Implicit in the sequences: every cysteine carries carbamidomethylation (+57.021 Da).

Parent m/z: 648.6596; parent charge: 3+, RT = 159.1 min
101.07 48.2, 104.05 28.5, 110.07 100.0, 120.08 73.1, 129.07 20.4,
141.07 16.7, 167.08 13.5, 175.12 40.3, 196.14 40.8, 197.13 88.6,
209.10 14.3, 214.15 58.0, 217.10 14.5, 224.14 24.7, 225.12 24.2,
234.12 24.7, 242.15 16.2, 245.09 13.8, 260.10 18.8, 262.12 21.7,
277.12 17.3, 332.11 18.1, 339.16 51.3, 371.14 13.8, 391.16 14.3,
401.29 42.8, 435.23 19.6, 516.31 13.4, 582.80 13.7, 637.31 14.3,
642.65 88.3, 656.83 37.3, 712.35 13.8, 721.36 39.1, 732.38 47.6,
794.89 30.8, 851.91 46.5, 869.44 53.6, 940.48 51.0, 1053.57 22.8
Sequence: QLNFEMQLAHSEDLIR (99%)
Modified residues: none; Formula: C84H134N24O27S; Monoisotopic mass: 1942.9571 Da; Precursor mass error: -0.1 ppm; Matched intensity: 82%; Backbone bonds with an ion: 11 of 15; From protein: BMA-TLN-1, isoform a (bma-tln-1, A0A0J9Y905); Location: 1074-1089; Neutral mass: 1942.957 Da; Stretches of unproven order: Q1-L2, M6-Q7, S11-E12
Annotated peaks:
y1 +R	175.12
y3 +LI	401.29
y4 +D	516.31
y6 +SE	732.38
y7 +H	869.44
y7++	435.23
y8 +A	940.48
y9 +L	1053.57
y11++ +MQ	656.83
y12++ +E	721.36
y13++ +F	794.89
y14++ +N	851.91
b2 +QL	242.15
y10-NH3++	582.80
y12-H2O++	712.35
b2-H2O	224.14
b2-NH3	225.12
b3-NH3	339.16
a1	101.07
a2	214.15
precursor-H2O+++	642.65
int(AH)	209.10
int(NF-CO)	234.12
int(MQ)	260.10
int(NF)	262.12
int(FE)	277.12
int(SED)	332.11
int(NFE)	391.16
immonium M	104.05
immonium H	110.07
immonium F	120.08

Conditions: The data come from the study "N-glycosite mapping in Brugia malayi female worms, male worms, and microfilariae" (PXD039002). The sample material stems from Brugia malayi. Experimental condition: material: whole worms; time: adult male; treatment: PNGase F deglycosylation in 18O water; extract: total tryptic peptides (no enrichment). Digest: trypsin. The instrument in this experiment was Q Exactive.